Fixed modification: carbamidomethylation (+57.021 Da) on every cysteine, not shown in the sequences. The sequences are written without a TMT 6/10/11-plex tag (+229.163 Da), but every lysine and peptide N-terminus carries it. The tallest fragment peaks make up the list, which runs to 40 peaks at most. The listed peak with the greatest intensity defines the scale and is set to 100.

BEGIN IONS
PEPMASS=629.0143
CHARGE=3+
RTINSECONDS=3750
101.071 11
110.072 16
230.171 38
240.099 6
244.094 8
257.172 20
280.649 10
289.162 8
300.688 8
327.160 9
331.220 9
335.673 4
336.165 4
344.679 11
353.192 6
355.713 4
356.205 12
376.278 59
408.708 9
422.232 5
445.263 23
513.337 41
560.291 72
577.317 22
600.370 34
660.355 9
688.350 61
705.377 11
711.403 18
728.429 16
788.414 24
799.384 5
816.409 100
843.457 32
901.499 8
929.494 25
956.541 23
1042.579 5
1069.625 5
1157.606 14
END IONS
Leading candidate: TNDQQILDQSHK [near certain, 99%]
Molecular formula: C74[13C]8H135N21[15N]2O27
Monoisotopic mass: 1884.0107 Da
Error: +5.5 ppm
Protein: Glyceraldehyde-3-phosphate dehydrogenase (Dhaf_2781, B8FX86)
Precursor neutral mass: 1884.021 Da
Peptide ends: one end was not made by the enzyme
Assigned peaks:
y1 +K 376.278
y2 +H 513.337
y2^2 257.172
y3 +S 600.370
y3^2 300.688
y4 +Q 728.429
y5 +D 843.457
y5^2 422.232
y6 +L 956.541
y7 +I 1069.625
b1 +T 331.220
b2 +N 445.263
b3 +D 560.291
b4 +Q 688.350
b5 +Q 816.409
b6 +I 929.494
b7 +L 1042.579
b8 +D 1157.606
y4-NH3 711.403
y4-H2O^2 355.713
y4-NH3^2 356.205
b5-NH3 799.384
a4 660.355
a5 788.414
a6 901.499
int(DQ) 244.094
immonium Q 101.071
immonium H 110.072
cleaved tag 230.171

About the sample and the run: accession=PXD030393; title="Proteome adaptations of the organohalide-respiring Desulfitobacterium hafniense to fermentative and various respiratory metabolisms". Species of origin: Desulfitobacterium hafniense DCB-2. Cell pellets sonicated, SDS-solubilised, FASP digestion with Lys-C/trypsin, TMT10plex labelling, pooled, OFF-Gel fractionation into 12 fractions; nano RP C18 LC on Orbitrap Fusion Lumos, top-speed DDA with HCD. Recorded for this sample: strain: DCB-2; material: cells; extract: OFF-Gel peptide fraction; fraction: 05. Proteolysis was carried out with trypsin. Mass spectrometer Orbitrap Fusion Lumos, fragmentation HCD.